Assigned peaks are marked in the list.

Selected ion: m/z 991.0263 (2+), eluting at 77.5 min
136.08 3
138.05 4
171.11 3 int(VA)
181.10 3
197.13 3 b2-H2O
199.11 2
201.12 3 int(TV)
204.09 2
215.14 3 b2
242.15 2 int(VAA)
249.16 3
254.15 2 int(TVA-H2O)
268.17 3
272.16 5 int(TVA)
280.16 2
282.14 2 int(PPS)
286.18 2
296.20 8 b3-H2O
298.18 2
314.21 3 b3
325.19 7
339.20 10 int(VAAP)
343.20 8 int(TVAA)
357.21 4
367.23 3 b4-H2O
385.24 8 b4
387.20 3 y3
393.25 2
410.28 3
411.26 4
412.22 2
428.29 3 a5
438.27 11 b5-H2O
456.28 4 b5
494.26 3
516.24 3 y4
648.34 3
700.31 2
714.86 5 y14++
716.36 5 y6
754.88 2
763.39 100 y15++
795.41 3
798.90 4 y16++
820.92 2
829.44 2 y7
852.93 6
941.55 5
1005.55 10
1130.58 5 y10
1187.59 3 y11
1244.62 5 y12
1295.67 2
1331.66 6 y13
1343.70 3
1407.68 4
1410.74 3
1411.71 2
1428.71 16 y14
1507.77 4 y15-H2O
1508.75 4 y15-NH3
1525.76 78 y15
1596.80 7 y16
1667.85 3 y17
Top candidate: LTVAAPPSGGPGFLSIERPD
Match probability: 99%
Mods: none; Monoisotopic mass: 1980.0316 Da; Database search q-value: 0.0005; Stretches of unproven order: L1-T2, P11-F13, S15-I16, R18-D20

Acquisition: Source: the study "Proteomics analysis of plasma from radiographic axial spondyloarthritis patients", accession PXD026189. Organism: Homo sapiens. Recorded for this sample: material: depleted plasma; treatment: adalimumab; clinical group: axial spondyloarthritis, non-responder. Protein cleavage by trypsin. Instrument of acquisition: Q Exactive HF.